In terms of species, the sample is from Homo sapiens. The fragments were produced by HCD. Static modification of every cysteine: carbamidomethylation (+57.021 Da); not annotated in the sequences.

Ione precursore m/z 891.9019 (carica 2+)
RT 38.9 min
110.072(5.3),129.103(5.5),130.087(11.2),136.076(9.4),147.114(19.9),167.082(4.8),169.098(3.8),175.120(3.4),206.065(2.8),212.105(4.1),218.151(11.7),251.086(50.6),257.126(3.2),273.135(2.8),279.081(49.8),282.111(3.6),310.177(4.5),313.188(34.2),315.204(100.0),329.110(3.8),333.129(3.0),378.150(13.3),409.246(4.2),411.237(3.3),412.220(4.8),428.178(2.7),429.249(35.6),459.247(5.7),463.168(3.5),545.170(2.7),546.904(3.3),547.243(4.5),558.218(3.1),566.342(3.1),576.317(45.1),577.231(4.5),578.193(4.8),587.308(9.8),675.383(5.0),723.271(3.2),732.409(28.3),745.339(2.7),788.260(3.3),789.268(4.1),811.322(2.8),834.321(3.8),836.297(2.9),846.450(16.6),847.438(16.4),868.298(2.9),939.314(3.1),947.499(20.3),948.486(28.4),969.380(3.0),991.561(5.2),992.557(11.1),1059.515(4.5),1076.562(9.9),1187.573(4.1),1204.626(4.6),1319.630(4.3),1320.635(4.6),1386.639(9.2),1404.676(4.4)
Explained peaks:
315.204 y3
576.317 y5
429.249 y4
732.409 y7
947.499 y9
147.114 y1
846.450 y8
218.151 y2
130.087 y1-17
136.076 immonium Y
129.103 y1-18
675.383 y6
412.220 y4-17
212.105 int. NP
169.098 int. PA
411.237 y4-18
257.126 int. QQ
Putative peptide: (ac)-YVCDQQTNGVFNPAK
How sure: very likely, 90%
Competing matches: none found
Modifications: acetylation on the N-terminus
Elemental formula: C77H115N21O26S
Precursor mass error: -8.4 ppm
Explained intensity: 47%
Bond coverage: 9 of 14
From protein: E3 ubiquitin-protein ligase RNF113A (RNF113A, O15541)
Location: 297-311
Species: Homo sapiens